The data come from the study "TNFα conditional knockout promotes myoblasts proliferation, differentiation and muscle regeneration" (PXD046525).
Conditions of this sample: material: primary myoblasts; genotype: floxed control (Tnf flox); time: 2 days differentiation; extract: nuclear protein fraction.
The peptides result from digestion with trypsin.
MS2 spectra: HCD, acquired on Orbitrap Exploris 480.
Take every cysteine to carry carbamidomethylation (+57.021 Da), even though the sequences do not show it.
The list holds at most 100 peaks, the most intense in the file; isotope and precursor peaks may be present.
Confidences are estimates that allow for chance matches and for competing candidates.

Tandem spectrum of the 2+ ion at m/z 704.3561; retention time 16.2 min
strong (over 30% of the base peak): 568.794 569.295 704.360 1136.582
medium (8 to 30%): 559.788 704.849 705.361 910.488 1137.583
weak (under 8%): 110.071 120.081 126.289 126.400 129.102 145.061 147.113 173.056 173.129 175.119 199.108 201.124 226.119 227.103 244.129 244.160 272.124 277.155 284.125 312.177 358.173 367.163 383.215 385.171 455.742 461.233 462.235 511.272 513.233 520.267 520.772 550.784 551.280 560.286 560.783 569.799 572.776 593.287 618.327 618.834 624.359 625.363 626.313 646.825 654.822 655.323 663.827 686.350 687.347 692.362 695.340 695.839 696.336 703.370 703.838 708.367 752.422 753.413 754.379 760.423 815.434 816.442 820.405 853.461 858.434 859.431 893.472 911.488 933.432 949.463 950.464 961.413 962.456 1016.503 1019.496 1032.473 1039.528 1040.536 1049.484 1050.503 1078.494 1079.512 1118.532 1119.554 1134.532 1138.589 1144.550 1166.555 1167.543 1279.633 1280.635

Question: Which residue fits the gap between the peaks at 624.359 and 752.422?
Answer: The difference is 128.063, which corresponds to glutamine (Q), residue mass 128.059.

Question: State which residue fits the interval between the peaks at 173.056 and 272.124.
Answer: The peaks are 99.068 apart, matching valine (V) with residue mass 99.068.

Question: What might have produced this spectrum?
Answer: DGVPEGTQLQAHR
Confidence in the match: confident, 99%
Next best: none

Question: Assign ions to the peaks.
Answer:
ion	m/z
imm H	110.07
a2	145.06
b2	173.06
y1	175.12
int. PE-CO	199.11
int. PE	227.10
a3	244.13
b3	272.12
int. PEG	284.13
y2	312.18
y3	383.22
int. PEGT	385.17
y8++	455.74
y4	511.27
int. PEGTQ	513.23
y9++	520.27
y9++ isotope	520.77
y10-H2O++	559.79
y10-H2O++ isotope	560.29
y10-H2O++ 2nd isotope	560.78
y10++	568.79
y10++ isotope	569.30
y10++ 2nd isotope	569.80
y11++	618.33
y11++ isotope	618.83
y5	624.36
y5 isotope	625.36
int. PEGTQL	626.31
prec-H2O++	695.34
prec-NH3++	695.84
prec-NH3++ isotope	696.34
y6	752.42
y7	853.46
y8	910.49
y8 isotope	911.49
y9	1039.53
y9 isotope	1040.54
y10-NH3	1119.55
y10	1136.58
y10 isotope	1137.58
y10 2nd isotope	1138.59

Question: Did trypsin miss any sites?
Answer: None.

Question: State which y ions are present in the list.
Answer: y1, y2, y3, y4, y5, y6, y7, y8, y9, y10 and y11.

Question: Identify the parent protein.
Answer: Y-box-binding protein 3 (Ybx3, Q9JKB3), residues 261 to 273.

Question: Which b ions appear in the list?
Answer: b2 and b3.